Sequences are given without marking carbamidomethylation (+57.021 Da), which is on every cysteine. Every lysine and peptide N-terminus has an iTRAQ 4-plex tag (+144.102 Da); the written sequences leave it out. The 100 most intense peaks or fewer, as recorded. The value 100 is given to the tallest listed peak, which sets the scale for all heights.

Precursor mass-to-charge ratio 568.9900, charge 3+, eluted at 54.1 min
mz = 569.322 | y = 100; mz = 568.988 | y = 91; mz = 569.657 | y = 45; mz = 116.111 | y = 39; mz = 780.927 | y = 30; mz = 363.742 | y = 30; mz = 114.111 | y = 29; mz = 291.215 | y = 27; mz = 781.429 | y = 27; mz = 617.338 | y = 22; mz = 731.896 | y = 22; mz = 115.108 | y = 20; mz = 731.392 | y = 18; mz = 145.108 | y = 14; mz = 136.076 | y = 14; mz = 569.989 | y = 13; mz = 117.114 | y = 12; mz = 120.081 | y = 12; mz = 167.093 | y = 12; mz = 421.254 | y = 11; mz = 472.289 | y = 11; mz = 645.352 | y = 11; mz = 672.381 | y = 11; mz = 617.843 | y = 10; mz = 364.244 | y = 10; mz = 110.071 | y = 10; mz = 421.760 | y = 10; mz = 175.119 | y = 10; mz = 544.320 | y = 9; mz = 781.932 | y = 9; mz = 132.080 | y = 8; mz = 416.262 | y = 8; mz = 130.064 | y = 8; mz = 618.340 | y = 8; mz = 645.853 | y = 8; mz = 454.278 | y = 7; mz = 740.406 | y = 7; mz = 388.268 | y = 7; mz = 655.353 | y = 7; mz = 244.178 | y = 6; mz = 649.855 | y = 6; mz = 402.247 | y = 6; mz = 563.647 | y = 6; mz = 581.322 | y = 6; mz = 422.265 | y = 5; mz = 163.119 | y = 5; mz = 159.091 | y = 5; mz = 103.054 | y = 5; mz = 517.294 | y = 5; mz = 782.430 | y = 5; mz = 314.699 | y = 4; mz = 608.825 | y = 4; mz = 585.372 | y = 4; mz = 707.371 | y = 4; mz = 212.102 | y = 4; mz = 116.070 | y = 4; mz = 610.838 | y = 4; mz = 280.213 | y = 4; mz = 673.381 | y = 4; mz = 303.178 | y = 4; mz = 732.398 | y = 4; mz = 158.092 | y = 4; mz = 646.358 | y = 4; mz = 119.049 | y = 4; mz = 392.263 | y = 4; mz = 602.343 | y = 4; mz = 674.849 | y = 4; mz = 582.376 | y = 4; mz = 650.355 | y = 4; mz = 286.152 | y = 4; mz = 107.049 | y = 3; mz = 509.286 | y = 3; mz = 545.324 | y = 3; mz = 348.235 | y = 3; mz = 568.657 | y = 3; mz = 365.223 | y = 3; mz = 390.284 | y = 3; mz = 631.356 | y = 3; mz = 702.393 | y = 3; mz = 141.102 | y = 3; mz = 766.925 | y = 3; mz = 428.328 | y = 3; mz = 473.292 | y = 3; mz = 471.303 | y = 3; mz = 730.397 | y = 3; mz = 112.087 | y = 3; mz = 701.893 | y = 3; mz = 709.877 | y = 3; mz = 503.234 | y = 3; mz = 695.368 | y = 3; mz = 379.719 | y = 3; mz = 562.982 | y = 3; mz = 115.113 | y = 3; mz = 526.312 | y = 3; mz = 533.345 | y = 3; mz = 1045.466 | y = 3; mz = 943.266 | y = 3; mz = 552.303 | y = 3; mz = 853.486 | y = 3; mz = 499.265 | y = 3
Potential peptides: {"VIDRELYQQLQR": "99%"}
Mods: only the fixed ones; Chemical formula: C72[13C]3H125N22[15N]O22; Cleavages seen: 9 of 11; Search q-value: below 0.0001; Organism: Homo sapiens; Stretches of unproven order: E5-Y7
Fragment matches:
mz,ion
112.087,immonium R-NH3
114.111,tag reporter
115.108,tag reporter
115.113,tag reporter
116.111,tag reporter
117.114,tag reporter
136.076,immonium Y
145.108,whole tag
158.092,y1-NH3
175.119,y1
244.178,b1
286.152,y2-NH3
303.178,y2
314.699,b4++
416.262,y3
454.278,b3-H2O
472.289,b3
473.292,b3 isotope
517.294,b7++
526.312,y4-H2O
544.320,y4
545.324,y4 isotope
562.982,precursor-H2O+++
568.988,precursor+++
569.322,precursor+++ isotope
569.657,precursor+++ 2nd isotope
569.989,precursor+++ 3rd isotope
581.322,b8++
608.825,y9-NH3++
617.338,y9++
617.843,y9++ isotope
618.340,y9++ 2nd isotope
645.352,b9++
645.853,b9++ isotope
646.358,b9++ 2nd isotope
655.353,y5-NH3
672.381,y5
673.381,y5 isotope
674.849,y10++
701.893,b10++
702.393,b10++ isotope
731.392,y11++
731.896,y11++ isotope
732.398,y11++ 2nd isotope
740.406,b5-NH3
853.486,b6-NH3

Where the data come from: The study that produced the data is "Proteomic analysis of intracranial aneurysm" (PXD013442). Sample from Homo sapiens. Recorded for this sample: material: brain vessel tissue; groups in itraq mix: control and three intracranial aneurysm subgroups (pooled). Digestion was done with trypsin. Fragment spectra were generated by HCD and measured on LTQ Orbitrap.